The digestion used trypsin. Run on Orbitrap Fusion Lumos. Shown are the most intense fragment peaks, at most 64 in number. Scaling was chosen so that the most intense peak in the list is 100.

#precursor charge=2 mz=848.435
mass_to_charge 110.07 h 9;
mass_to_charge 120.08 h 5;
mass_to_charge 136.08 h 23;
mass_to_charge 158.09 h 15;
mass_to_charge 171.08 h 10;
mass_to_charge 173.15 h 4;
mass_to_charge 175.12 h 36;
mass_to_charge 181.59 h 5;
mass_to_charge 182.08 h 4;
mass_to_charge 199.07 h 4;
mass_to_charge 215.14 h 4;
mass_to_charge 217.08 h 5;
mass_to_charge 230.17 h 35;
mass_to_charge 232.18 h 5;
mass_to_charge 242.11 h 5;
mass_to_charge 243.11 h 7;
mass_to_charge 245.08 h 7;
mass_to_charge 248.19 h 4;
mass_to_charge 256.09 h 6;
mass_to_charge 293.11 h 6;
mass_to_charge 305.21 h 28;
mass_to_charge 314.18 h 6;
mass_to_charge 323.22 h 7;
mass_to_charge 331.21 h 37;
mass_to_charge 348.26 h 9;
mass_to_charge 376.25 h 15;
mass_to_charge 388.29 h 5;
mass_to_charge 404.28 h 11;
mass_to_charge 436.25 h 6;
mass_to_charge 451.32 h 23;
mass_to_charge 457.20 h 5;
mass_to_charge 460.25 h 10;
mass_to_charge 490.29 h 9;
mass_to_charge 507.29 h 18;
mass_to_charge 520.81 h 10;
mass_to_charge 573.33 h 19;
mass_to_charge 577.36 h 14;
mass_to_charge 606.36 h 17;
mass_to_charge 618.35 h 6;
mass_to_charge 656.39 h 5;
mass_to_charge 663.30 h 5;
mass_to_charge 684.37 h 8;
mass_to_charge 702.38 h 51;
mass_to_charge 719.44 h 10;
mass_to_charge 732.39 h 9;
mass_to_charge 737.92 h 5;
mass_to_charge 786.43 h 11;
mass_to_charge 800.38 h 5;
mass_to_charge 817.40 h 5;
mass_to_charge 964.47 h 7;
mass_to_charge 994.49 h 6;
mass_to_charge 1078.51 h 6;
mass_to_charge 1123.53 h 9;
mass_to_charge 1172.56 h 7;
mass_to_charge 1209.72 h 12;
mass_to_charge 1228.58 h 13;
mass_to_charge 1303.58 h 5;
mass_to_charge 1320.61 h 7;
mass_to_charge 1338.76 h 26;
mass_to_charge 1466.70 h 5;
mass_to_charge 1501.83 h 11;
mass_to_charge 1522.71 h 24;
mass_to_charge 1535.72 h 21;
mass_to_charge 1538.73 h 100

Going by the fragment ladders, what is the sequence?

With a charge of 2+, the precursor at m/z 848.435 amounts to 1694.855 Da as a neutral molecule.

The y series goes from the C-terminus, and its starting value is water plus a proton (19.018):
y1 175.12: +156.10 = R
y? 331.21: +156.09 = a gap (could be R, or G + V, in either order)
y? 460.25: +129.04 = E
y? 573.33: +113.08 = L/I
y? 702.38: +129.05 = E
y? 817.40: +115.02 = D
y? 964.47: +147.07 = F
y? 1078.51: +114.04 = N
y? 1320.61: +242.10 = a gap (could be N + Q, in either order)
Difference between MH+ and the last y ion: 375.25 = A with the terminal +304.21

b series (read from the N-terminus; start 1.007, a proton):
b1 376.25: +375.24 = A with the terminal +304.21
b2 490.29: +114.04 = N
b3 618.35: +128.06 = Q
b4 732.39: +114.04 = N
b6 994.49: +262.10 = a gap (could be D + F, or M + M, in either order)
b7 1123.53: +129.04 = E

Reading, N- to C-terminus: (tmtpro)-ANQNFDELE[gap 156.09]R (unresolved stretches are given as masses). I and L are not distinguished.

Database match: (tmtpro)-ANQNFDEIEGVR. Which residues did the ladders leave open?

GV accounts for the 156.09 gap (calc. 156.090).
The peptide's calculated mass is 1694.855 Da.

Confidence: 0.99
Explained peaks:
y1 175.12
y3 331.21
y4 460.25
y5 573.33
y6 702.38
y7 817.40
y8 964.47
y9 1078.51
y11 1320.61
b1 376.25
b2 490.29
b3 618.35
b4 732.39
b6 994.49
b7 1123.53
y1-NH3 158.09
y3-NH3 314.18
y6-H2O 684.37
y7-NH3 800.38
y11-NH3 1303.58
a1 348.26
immonium F 120.08
whole tag 305.21